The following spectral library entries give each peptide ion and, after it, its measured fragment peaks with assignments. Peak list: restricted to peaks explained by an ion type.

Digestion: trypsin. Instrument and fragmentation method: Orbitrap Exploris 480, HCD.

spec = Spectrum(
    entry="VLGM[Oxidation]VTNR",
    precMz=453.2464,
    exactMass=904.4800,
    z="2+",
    mzs=[158.092, 175.119, 185.165, 213.159, 390.208, 489.273, 629.336, 693.335, 742.419, 806.422],
    intensities=[12, 58, 94, 20, 14, 22, 100, 66, 20, 15],
    ion=["y1-17", "y1", "a2", "b2", "y3", "y4", "y6-64", "y6", "y7-64", "y7"]
)
How sure: almost certain

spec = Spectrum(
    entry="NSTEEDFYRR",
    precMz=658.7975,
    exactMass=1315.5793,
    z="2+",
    mzs=[112.087, 174.087, 175.119, 202.082, 443.213, 558.254, 601.772, 641.361, 649.792, 650.283, 739.350, 868.394, 997.438],
    intensities=[29, 28, 100, 34, 21, 17, 19, 37, 33, 90, 21, 28, 30],
    ion=["imm(R-17)", "a2", "y1", "b2", "y6^2", "y8^2", "y9^2", "y4", "prec-18^2", "prec-17^2", "y5-17", "y6-17", "y7-17"]
)
How sure: almost certain

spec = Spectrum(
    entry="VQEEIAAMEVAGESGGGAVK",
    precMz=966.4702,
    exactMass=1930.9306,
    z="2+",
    mzs=[129.101, 147.111, 211.107, 228.132, 258.106, 259.088, 357.174, 372.175, 387.145, 486.214, 488.280, 500.228, 575.310, 761.372, 832.407, 931.476, 1060.519, 1191.556, 1262.594, 1333.631, 1446.717, 1575.751, 1704.798],
    intensities=[23, 18, 26, 89, 23, 20, 35, 18, 23, 47, 16, 18, 41, 66, 75, 56, 63, 80, 85, 100, 30, 15, 20],
    ion=["y1-18", "y1", "b2-17", "b2", "internal-QE", "internal-EE", "b3", "internal-EEI", "internal-QEE", "b4", "y6", "internal-QEEI", "y7", "y9", "y10", "y11", "y12", "y13", "y14", "y15", "y16", "y17", "y18"]
)
How sure: almost certain

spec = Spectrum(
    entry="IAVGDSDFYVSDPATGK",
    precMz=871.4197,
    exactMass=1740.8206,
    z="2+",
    mzs=[120.080, 129.101, 136.075, 143.117, 147.112, 157.133, 171.112, 185.127, 204.133, 272.122, 305.180, 473.269, 675.326, 774.394, 937.454, 1084.521, 1199.546, 1286.575, 1458.628],
    intensities=[24, 46, 29, 12, 27, 33, 15, 77, 12, 11, 16, 100, 38, 28, 37, 18, 11, 12, 27],
    ion=["imm(F)", "y1-18", "imm(Y)", "internal-AV-28", "y1", "a2", "internal-AV", "b2", "y2", "internal-VGD", "y3", "y5", "y7", "y8", "y9", "y10", "y11", "y12", "y14"]
)
How sure: almost certain